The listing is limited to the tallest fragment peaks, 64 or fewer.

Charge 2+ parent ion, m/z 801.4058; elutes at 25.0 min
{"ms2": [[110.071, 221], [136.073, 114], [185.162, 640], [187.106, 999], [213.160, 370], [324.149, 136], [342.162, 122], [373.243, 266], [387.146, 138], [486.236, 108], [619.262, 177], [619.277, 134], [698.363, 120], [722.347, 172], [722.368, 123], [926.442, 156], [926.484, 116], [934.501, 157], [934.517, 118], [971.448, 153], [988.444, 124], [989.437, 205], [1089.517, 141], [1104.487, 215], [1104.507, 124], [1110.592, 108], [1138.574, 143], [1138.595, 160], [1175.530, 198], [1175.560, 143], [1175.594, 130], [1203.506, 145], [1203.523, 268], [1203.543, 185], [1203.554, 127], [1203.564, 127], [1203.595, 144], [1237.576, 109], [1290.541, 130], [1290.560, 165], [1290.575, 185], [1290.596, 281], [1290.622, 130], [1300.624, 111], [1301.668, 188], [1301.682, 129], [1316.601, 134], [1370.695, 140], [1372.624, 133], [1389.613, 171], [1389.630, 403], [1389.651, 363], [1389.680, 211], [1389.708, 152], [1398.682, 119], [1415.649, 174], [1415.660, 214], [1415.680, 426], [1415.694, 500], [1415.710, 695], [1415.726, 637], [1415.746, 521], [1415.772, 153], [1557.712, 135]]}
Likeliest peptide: VIVDGDVVHGFYNPA, 99%
Chemical formula: C74H108N18O22
Protein: Calcium-transporting ATPase type 2C member 1 (ATP2C1, P98194)
Protein's organism: Homo sapiens
Observed mass: 1600.797 Da
Annotation:
| m/z | ion |
|---|---|
| 187.106 | y(2)+ |
| 185.162 | a(2)+ |
| 1415.694 | b(13)+ |
| 213.160 | b(2)+ |
| 1389.651 | y(13)+ |
| 110.071 | Imm-H |
| 1301.668 | b(12)+ |
| 1290.575 | y(12)+ |
| 1138.595 | b(11)+ |
| 934.501 | b(9)+ |
| 1175.560 | y(11)+ |
| 1372.624 | y(13)-NH3+ |
| 698.363 | b(7)+ |
| 1398.682 | b(13)-NH3+ |
| 136.073 | Imm-Y |
| 1110.592 | a(11)+ |

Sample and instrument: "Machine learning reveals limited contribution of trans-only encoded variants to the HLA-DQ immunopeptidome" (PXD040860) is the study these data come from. Organism(s): Homo sapiens. The sample: run type: fraction series; strain: IHW09072; material: HLA-homozygous B lymphoblastoid cells; medium: RPMI with 15% fetal bovine serum and sodium pyruvate; extract: HLA-DQ-bound peptides (SPVL3 antibody affinity eluate); fraction: RP-HPLC fraction 22. These peptides were analyzed without prior protease digestion. Note that the instrument was TripleTOF 5600.